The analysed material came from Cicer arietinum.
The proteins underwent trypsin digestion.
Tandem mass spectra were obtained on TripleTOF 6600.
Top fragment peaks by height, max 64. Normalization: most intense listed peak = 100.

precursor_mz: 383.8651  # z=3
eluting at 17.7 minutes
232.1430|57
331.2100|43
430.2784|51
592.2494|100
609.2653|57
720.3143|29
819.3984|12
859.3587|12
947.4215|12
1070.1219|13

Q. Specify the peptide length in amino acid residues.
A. Number of residues: 9.

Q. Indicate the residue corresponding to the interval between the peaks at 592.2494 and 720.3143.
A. Observed difference: 128.0649. Matching residue: glutamine (Q). Residue mass: 128.0586.

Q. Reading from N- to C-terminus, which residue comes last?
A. Residue: arginine (R).

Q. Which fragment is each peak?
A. y2 +GR (232.1430), y3 +V (331.2100), y4 +V (430.2784), b4 (592.2494), b5 +Q (720.3143)

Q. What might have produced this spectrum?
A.
1) YHQYQVVGR (prob. 0.99)

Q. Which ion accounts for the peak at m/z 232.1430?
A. Assignment for m/z 232.1430: y2, i.e. the last 2 residues (GR), charge 1+.